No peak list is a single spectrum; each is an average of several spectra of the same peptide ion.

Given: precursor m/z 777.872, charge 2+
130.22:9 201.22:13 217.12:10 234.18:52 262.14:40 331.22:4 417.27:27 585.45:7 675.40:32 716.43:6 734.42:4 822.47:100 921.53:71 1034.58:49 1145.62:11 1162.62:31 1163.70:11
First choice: NFMQLVFSGDPSGR
How sure: good, 90%
Elemental formula: C68H103N19O21S; Share of listed intensity explained: 84%; Cleavages seen: 6 of 13; Residues the ladder does not order: N1-F2, S8-R14
Fragment matches: {"234.18": "a2+", "262.14": "b2+", "675.40": "y7+", "716.43": "b6-NH3+", "822.47": "y8+", "921.53": "y9+", "1034.58": "y10+", "1145.62": "y11-NH3+", "1162.62": "y11+", "1163.70": "y11+ 13C"}

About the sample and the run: The analysed material came from Zea mays. Ions fragmented via HCD. Fragment masses are of low resolution, good to about 0.5 m/z.